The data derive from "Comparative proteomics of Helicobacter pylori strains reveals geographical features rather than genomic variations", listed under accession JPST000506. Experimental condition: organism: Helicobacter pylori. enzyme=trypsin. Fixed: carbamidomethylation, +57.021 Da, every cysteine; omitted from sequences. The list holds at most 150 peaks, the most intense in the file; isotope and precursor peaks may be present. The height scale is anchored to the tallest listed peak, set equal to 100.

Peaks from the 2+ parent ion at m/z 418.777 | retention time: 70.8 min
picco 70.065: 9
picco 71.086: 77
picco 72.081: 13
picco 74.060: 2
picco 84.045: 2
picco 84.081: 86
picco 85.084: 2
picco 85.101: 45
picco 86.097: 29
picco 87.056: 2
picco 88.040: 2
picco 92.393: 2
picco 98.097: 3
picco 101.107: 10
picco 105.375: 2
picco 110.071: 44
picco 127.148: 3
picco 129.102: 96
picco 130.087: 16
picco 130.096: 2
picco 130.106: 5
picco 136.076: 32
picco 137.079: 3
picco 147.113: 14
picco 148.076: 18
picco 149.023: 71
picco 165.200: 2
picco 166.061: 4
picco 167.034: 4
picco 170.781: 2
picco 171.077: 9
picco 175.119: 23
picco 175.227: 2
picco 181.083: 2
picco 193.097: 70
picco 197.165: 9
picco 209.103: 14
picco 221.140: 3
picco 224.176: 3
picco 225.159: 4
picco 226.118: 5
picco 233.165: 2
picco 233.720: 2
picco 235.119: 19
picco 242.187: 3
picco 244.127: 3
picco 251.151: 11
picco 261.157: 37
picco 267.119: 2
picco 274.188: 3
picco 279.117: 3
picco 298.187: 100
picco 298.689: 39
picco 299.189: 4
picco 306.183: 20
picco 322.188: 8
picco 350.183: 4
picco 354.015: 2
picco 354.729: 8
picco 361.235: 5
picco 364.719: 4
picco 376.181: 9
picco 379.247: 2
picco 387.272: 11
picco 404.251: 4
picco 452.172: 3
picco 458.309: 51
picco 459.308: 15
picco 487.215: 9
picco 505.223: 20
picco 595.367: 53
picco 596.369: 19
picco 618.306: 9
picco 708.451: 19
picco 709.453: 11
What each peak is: 72.081 imm. V | 84.081 imm. K-NH3 | 85.084 imm. K-NH3 M+1 | 86.097 imm. L/I | 101.107 a1 | 110.071 imm. H | 175.119 y1 | 224.176 b2-H2O | 225.159 b2-NH3 | 242.187 b2 | 274.188 y2 | 298.187 y5(2+) | 298.689 y5(2+) M+1 | 299.189 y5(2+) M+2 | 322.188 internal LHA | 354.729 y6(2+) | 361.235 b3-H2O | 379.247 b3 | 387.272 y3 | 458.309 y4 | 595.367 y5 | 596.369 y5 M+1 | 708.451 y6 | 709.453 y6 M+1
Potential peptides:
#1 KLHAIVR, probability 99%
PTMs: none
Matched intensity: 44%
Bond coverage: 6 of 6
Source protein: Aspartyl/glutamyl-tRNA(Asn/Gln) amidotransferase subunit B (gatB, O25372)
Neutral mass: 835.539 Da